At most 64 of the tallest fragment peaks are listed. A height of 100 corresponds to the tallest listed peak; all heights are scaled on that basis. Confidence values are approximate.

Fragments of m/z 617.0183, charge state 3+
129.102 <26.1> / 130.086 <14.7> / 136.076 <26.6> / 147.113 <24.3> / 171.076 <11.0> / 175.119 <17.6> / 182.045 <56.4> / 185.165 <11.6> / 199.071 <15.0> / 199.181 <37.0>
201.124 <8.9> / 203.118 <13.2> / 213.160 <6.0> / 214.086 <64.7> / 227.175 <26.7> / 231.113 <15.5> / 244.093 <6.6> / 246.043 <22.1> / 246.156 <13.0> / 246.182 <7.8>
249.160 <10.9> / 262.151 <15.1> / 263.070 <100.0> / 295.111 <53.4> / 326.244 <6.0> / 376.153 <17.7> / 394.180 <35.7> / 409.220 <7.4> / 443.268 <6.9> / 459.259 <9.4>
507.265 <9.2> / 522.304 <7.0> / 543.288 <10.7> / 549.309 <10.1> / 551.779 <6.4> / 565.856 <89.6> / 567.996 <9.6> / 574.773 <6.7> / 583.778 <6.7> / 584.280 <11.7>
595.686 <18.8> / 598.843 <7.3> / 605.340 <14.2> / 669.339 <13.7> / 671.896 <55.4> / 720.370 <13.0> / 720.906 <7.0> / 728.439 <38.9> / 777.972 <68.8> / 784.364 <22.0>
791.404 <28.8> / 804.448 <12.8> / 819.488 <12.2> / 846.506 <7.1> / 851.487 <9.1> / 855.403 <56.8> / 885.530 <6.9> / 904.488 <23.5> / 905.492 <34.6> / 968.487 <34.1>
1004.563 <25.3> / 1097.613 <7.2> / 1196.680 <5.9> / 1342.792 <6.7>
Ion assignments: 147.113 = y1 +K, 246.182 = y2 +V, 262.151 = y4²⁺ +NY, 846.506 = y7 +PII, 565.856 = y9²⁺ +KR, 1342.792 = y11 +PD, 671.896 = y11²⁺, 728.439 = y12²⁺ +L, 777.972 = y13²⁺ +V, 851.487 = y14²⁺ +M[+15.9949], 567.996 = y14³⁺, 295.111 = b2 +FM[+15.9949], 394.180 = b3 +V, 507.265 = b4 +L, 720.906 = b12²⁺, 129.102 = y1-H2O, 130.086 = y1-NH3, 819.488 = y14-CH4SO²⁺, 231.113 = b2-CH4SO, 443.268 = b4-CH4SO, 595.686 = precursor-CH4SO³⁺, 136.076 = Imm-Y
Candidate: FM[+15.9949]VLPDKRPIINYVK
Probability correct: 99%
Other candidates: none in contention
Calculated monoisotopic mass: 1848.0332 Da
Precursor error: -0.0 ppm
Bonds covered: 10 of 14
Precursor neutral mass: 1848.033 Da
Probable second peptide in the scan: LIVTSATLDAVK, 2+, precursor 615.87. Ions: 227.175 = b2, 326.244 = b3, 804.448 = y8, 905.492 = y9, 1004.563 = y10

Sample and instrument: organism=Drosophila melanogaster. Conditions of this sample: strain: S2R+; material: cells; genotype: control knockdown (lacZ dsRNA). The proteins were cleaved with trypsin. Fragmentation by HCD; spectra measured on Q Exactive Plus.